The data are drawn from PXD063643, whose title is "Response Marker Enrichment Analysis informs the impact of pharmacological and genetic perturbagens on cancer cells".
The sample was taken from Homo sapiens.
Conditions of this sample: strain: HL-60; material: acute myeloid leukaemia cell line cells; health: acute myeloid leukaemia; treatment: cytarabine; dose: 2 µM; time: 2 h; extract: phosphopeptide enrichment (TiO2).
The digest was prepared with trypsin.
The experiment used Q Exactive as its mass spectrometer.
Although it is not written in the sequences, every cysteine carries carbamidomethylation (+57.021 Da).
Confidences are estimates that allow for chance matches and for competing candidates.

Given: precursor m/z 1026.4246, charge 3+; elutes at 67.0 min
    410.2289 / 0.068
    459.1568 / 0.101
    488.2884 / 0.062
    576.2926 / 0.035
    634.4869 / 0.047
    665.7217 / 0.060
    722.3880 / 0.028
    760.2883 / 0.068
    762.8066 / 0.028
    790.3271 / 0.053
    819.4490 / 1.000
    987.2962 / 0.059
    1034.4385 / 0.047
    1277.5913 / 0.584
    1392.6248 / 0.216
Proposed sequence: VGHMS[Phospho]S[Phospho]VELDDELLDPDMDPPHPFPK 0.90
PTMs: phosphorylation on S5 and phosphorylation on S6 | Monoisotopic mass: 3076.2637 Da | Share of listed intensity explained: 89% | Species: Homo sapiens | Order taken from the database: V1-E8, L9-D11, E12-L14, P16-D19, P21-H22, P23-K26
Matched peaks: y7^2 (410.23) | y4 (488.29) | int PPHPF (576.29) | b11^2 (665.72) | y6 (722.39) | b7-98 (760.29) | y7 (819.45) | b8 (987.30) | y11 (1277.59) | y12 (1392.62)